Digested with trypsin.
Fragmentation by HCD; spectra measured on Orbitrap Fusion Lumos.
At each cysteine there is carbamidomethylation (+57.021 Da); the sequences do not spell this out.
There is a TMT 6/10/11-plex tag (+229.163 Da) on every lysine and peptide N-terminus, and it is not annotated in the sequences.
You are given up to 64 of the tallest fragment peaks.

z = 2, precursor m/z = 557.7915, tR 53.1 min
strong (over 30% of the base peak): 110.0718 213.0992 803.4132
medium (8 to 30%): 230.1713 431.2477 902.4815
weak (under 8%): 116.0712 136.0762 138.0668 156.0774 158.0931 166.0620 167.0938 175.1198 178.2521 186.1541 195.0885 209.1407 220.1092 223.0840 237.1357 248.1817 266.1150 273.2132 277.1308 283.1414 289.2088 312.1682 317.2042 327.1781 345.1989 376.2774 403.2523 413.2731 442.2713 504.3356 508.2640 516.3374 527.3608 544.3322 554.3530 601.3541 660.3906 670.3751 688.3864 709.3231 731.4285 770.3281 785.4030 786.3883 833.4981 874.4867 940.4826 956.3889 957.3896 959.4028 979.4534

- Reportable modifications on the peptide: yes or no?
  No.

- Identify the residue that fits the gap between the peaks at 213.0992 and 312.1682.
  The difference is 99.0690, which corresponds to valine (V), residue mass 99.0684.

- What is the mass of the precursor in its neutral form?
  Applying (m/z − 1.00728) × 2 yields 1113.568 Da.

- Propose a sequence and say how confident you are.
  SNLGSDVHG
Probability: 99%

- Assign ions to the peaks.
  * 803.4132 = b6
* 110.0718 = Imm-H
* 213.0992 = y2
* 431.2477 = b2
* 902.4815 = b7
* 230.1713 = whole tag
* 544.3322 = b3
* 874.4867 = a7
* 237.1357 = internal VH
* 516.3374 = a3
* 601.3541 = b4
* 688.3864 = b5
* 195.0885 = y2-H2O
* 312.1682 = y3
* 785.4030 = b6-H2O
* 317.2042 = b1
* 786.3883 = b6-NH3
* 403.2523 = a2
* 660.3906 = a5
* 209.1407 = internal VH-CO
* 670.3751 = b5-H2O
* 289.2088 = a1

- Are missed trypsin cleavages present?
  None were missed.